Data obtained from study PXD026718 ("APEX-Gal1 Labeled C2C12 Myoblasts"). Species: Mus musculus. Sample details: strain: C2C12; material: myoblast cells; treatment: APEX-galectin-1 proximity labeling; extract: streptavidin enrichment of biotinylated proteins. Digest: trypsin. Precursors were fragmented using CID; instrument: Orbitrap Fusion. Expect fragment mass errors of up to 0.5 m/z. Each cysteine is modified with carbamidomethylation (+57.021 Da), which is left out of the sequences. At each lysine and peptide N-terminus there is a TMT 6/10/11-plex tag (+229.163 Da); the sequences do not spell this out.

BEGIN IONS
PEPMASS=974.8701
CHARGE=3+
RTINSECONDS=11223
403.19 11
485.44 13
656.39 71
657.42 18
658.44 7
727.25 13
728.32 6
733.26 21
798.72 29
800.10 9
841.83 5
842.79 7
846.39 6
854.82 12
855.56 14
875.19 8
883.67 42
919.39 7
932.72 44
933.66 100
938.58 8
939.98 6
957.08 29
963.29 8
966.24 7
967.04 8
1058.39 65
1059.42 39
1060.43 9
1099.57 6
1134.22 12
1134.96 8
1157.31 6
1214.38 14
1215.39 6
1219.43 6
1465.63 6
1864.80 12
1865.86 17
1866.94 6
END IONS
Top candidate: AALPGDVLGPVTQFLGVPYAAPPTGER, probability 90%
Chemical formula: C132[13C]4H213N32[15N]O38 | Precursor mass error: +1.1 ppm | Explained intensity: 56% | Order not shown by the fragments: A1-L3, P4-F14, P18-A20, P22-R27
Annotation: 485.44 (b3) | 656.39 (y6) | 657.42 (y6 M+1) | 727.25 (y7) | 728.32 (y7 M+1) | 798.72 (b14++) | 854.82 (b15++) | 883.67 (b16++) | 932.72 (b17++) | 938.58 (a8) | 1058.39 (y10) | 1059.42 (y10 M+1) | 1134.22 (b21++) | 1214.38 (y12) | 1215.39 (y12 M+1) | 1864.80 (b17)